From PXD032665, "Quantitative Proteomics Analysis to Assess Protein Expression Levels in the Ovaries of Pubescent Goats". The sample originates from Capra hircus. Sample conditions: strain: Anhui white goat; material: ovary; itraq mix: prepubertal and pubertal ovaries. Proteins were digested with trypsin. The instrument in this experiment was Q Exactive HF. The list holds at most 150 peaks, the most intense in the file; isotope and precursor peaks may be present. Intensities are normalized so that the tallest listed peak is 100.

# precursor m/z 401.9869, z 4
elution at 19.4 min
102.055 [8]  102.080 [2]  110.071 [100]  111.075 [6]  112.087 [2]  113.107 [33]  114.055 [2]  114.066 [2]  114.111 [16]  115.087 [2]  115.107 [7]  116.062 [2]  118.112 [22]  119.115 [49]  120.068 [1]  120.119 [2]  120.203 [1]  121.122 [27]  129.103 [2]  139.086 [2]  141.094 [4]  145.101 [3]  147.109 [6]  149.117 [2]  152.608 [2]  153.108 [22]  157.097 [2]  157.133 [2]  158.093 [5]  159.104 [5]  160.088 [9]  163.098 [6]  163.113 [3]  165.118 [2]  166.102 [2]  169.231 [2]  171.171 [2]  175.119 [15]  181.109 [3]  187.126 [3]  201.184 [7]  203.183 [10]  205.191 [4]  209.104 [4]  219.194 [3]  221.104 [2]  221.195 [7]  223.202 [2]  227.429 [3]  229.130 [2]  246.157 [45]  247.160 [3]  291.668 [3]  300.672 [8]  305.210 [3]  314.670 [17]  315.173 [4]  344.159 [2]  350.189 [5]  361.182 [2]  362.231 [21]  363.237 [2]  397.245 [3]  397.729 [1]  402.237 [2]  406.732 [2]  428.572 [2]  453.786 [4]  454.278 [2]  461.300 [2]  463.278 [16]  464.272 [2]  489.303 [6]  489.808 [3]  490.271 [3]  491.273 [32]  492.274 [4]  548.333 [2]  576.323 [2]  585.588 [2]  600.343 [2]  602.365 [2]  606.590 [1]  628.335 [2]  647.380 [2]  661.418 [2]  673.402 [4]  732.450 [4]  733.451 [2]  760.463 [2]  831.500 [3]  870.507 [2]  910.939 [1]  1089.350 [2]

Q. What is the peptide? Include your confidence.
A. (itraq8)-GEHALK(itraq8)DAR (0.99)

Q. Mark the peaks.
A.
110.071  imm(H)
119.115  reporter ion
246.157  y_2
113.107  reporter ion
491.273  b_2
121.122  reporter ion
118.112  reporter ion
362.231  b_1
314.670  b_3++
463.278  a_2
114.111  reporter ion
175.119  y_1
102.055  imm(E)
115.107  reporter ion
489.303  y_6++
111.075  imm(H) M+1
158.093  y_1-NH3
350.189  b_4++
732.450  internal-ALK(itraq8)D
492.274  b_2 M+1
453.786  y_5++
209.104  internal-HA
315.173  b_3++ M+1
397.245  y_4++
247.160  y_2 M+1
181.109  internal-HA-CO
489.808  y_6++ M+1
305.210  intact tag
548.333  internal-K(itraq8)D
661.418  internal-LK(itraq8)D
112.087  imm(R-NH3)
600.343  a_3
361.182  y_3
406.732  b_5++
628.335  b_3
229.130  y_2-NH3
120.119  reporter ion
733.451  internal-ALK(itraq8)D M+1
363.237  b_1 M+1
344.159  y_3-NH3
397.729  prec-NH3++++

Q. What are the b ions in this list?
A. b1, b2, b3, b4 and b5.

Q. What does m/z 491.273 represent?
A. m/z 491.273 is identified as b_2, representing the first 2 residues (GE), charge 1+.

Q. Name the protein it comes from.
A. Keratin, type II cytoskeletal 2 epidermal (KRT2, P35908, Homo sapiens), residues 431 to 439.